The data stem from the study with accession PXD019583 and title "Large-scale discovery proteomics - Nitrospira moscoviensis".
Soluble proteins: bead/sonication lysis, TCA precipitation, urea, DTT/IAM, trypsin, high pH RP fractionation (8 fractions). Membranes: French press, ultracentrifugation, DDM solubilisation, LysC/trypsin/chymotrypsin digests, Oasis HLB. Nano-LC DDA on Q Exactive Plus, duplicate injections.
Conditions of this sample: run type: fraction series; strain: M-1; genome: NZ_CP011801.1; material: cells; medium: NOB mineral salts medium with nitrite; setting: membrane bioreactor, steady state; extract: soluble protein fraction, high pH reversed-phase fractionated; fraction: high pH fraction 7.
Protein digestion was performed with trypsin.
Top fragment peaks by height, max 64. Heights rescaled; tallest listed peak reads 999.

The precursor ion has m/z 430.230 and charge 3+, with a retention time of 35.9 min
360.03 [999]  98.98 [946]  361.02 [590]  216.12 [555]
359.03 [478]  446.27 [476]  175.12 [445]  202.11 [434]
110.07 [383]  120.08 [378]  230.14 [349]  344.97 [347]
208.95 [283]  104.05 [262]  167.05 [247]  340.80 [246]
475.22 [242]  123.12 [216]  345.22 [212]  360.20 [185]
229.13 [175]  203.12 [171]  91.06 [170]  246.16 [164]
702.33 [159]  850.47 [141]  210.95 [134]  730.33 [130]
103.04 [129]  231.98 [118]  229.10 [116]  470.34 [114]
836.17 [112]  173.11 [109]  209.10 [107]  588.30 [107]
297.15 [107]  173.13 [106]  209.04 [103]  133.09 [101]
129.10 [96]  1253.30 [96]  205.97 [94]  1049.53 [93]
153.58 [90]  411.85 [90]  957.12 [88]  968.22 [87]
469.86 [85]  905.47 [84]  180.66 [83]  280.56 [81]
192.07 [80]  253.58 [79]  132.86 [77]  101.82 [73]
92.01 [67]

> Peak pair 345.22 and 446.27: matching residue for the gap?
The two peaks differ by 101.05; this matches threonine (T), residue mass 101.05.

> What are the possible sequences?
MVAHSGFITVAR, 0.99

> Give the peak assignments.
{"104.05": "Imm-M", "110.07": "Imm-H", "120.08": "Imm-F", "175.12": "y1+", "203.12": "a2+", "229.13": "y2-NH3+", "246.16": "y2+", "345.22": "y3+", "446.27": "y4+", "730.33": "b7+", "850.47": "y8+"}

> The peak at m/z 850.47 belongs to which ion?
Identity of m/z 850.47: y8+ - the last 8 residues (SGFITVAR), charge 1+.

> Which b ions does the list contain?
b7.

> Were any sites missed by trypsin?
No site was missed.

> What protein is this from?
tRNA (adenine(58)-N(1))-methyltransferase TrmI (trmI, A0A0K2G779), residues 247 to 258.